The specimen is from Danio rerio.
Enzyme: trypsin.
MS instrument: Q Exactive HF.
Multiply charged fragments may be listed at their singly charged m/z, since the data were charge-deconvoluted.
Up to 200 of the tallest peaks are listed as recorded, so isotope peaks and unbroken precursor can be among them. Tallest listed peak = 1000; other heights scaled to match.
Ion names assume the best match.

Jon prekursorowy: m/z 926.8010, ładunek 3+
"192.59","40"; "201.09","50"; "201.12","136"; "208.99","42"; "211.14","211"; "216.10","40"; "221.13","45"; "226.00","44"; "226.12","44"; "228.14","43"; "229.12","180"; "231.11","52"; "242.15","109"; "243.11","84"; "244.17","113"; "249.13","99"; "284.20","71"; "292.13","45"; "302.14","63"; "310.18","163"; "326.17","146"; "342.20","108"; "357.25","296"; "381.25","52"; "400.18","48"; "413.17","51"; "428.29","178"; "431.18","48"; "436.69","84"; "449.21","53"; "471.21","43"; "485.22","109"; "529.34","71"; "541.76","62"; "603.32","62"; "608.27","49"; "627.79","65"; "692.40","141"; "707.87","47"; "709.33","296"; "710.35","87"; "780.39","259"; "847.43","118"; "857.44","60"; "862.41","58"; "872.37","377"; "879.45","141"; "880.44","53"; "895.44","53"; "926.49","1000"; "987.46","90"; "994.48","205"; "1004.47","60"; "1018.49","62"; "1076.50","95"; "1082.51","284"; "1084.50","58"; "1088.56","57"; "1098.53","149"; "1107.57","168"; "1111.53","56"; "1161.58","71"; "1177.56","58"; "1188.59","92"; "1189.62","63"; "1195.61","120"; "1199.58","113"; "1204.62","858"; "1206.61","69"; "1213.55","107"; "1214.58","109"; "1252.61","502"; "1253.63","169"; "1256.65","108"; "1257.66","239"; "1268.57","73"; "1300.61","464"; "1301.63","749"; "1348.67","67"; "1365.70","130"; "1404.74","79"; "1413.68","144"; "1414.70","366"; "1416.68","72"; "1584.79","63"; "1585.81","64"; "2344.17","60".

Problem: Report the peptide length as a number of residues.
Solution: Residue count: 23.

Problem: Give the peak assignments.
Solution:
284.20,internal-ILG
357.25,y3+
381.25,internal-PILG
428.29,y4+
436.69,b6++
485.22,b7++
529.34,y5+
541.76,b8++
692.40,y6+
872.37,b6+
1082.51,b8+
1195.61,b9+
1252.61,b10+
1300.61,y11+
1348.67,b11-NH3+
1365.70,b11+
1413.68,y12+

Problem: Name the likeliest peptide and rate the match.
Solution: RYM(+15.99)NQYPILGLLSDDYQYTAPIK
Probability: 0.99
Alternatives: none close

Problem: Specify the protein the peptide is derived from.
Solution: POF1B actin binding protein (pof1b, A0A2R8PYS8), residues 552 to 574.

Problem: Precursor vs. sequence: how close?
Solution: Calculated m/z: 926.7984; error: +2.8 ppm.

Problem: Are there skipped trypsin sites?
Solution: Cleavage was missed after R1, for a total of 1.